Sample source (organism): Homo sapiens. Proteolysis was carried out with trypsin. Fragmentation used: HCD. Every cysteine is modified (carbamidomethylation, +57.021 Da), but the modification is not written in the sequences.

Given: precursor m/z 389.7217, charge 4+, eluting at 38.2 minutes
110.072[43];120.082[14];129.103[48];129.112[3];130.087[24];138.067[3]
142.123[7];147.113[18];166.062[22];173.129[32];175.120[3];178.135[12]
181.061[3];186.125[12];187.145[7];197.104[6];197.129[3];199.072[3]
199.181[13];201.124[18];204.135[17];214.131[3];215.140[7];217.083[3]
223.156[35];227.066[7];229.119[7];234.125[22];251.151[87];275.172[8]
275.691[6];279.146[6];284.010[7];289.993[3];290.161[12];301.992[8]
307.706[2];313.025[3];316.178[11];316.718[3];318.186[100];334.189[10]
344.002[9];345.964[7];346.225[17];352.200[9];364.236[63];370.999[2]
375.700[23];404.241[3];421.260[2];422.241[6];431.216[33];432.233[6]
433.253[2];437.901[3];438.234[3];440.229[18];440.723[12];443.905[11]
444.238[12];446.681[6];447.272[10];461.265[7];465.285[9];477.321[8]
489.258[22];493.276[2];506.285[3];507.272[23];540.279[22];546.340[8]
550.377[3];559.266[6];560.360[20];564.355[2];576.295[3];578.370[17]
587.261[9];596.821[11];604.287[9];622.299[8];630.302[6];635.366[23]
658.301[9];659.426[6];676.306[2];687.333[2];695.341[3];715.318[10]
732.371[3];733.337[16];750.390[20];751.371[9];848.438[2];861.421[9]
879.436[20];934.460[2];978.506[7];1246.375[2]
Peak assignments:
147.113 → y1+ +K
204.135 → y2+ +G
275.172 → y3+ +A
422.241 → y4+ +F
635.366 → y6+ +GR
318.186 → y6++
750.390 → y7+ +D
375.700 → y7++
879.436 → y8+ +E
978.506 → y9+ +V
540.279 → y10++ +T
596.821 → y11++ +I
443.905 → y12+++ +H
364.236 → b3+ +LIH
477.321 → b4+ +I
578.370 → b5+ +T
129.103 → y1-H2O+
130.087 → y1-NH3+
186.125 → y2-H2O+
861.421 → y8-H2O+
431.216 → y8-H2O++
346.225 → b3-H2O+
560.360 → b5-H2O+
659.426 → b6-H2O+
199.181 → a2+
550.377 → a5+
173.129 → internal TV-CO
187.145 → internal IT-CO
197.129 → internal IT-H2O
201.124 → internal TV
214.131 → internal GR
215.140 → internal IT
223.156 → internal IH-CO
229.119 → internal VE
251.151 → internal IH
334.189 → internal HIT-H2O
352.200 → internal HIT
465.285 → internal IHIT
110.072 → imm H
120.082 → imm F
444.238 → y12+++ iso1
Matches:
#1 LIHITVEDGRFAGK: 99%
Modified residues: none
Elemental formula: C70H114N20O20
Intensity explained: 68%
Bond coverage: 11 of 13
Organism: Homo sapiens
Order taken from the database: G9-R10